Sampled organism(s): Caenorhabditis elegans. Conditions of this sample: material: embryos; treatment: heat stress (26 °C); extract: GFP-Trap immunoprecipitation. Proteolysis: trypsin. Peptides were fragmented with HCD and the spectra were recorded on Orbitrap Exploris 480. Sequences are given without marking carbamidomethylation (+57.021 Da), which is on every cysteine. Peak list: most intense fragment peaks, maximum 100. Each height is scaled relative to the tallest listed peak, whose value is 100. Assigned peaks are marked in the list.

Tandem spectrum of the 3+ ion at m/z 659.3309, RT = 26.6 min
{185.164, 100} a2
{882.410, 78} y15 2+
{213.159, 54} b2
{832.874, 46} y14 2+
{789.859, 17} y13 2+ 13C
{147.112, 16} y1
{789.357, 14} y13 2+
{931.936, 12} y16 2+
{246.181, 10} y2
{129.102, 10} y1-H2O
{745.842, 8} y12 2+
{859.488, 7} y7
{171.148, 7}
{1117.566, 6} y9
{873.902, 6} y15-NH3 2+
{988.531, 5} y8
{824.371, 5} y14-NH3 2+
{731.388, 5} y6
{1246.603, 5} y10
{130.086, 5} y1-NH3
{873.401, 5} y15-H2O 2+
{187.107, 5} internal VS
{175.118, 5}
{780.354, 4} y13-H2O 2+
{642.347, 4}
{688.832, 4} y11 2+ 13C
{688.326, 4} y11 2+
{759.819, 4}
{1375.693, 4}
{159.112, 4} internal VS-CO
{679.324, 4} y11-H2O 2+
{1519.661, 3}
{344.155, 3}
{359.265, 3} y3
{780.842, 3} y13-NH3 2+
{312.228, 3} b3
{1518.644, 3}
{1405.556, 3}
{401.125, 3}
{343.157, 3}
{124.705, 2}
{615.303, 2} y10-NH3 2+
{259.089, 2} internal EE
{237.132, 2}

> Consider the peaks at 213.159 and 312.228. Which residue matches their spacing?
The match is valine (V): gap 99.069, residue mass 99.068.

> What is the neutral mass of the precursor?
A neutral mass of 1974.971 Da follows from (m/z − 1.00728) × 3.

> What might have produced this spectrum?
IVVSSDEEEEKENELVK (0.99)

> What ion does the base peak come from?
Peak m/z 185.164 -> a2: the first 2 residues (IV), charge 1+, minus CO.

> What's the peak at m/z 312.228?
The peak at m/z 312.228 belongs to b3, i.e. the first 3 residues (IVV), charge 1+.

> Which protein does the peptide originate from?
Probable uridine-cytidine kinase (B0001.4, Q17413), residues 220 to 236.

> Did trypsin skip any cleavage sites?
1 in total, after K11.